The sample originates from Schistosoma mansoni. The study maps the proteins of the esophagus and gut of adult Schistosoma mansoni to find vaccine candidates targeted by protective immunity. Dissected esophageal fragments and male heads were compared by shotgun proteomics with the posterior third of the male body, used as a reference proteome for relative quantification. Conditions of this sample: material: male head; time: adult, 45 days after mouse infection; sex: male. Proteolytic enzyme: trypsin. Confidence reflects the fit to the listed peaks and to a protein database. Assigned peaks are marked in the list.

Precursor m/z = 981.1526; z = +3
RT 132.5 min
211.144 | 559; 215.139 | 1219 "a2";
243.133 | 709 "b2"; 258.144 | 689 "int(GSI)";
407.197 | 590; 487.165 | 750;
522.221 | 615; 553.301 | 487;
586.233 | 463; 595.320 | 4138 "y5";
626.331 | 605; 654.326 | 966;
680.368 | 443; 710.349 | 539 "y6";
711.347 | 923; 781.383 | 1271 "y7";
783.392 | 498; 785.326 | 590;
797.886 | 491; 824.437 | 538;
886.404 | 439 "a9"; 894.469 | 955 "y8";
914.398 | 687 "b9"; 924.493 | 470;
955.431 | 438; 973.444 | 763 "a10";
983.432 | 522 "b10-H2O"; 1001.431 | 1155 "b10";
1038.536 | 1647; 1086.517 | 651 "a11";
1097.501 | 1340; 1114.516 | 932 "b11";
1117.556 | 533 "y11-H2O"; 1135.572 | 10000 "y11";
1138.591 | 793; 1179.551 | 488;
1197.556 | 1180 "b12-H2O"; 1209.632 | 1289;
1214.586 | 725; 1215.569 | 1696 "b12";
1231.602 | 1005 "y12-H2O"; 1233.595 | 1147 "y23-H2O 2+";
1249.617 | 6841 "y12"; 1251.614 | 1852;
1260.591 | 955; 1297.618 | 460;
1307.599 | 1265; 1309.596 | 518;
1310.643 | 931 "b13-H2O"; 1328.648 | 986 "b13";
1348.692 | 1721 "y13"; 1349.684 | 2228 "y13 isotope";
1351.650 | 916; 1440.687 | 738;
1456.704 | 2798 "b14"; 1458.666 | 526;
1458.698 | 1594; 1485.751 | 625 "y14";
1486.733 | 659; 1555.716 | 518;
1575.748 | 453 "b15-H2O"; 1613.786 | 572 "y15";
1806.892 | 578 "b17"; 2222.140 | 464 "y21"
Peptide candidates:
1. LEGGTDFGHSITIQHVNPGSIADYSGLR | near certain, 99%
Molecular formula: C128H197N37O43
Calculated monoisotopic mass: 2940.4366 Da
Matched intensity: 65%
Bond coverage: 15 of 27
Protein: Putative pdz and lim domain protein (G4VPH8)
Residues: 23-50
Taxon: Schistosoma mansoni
Neutral mass: 2940.436 Da
Stretches of unproven order: L1-E2, G3-F7, G8-H9, P18-S20, Y24-R28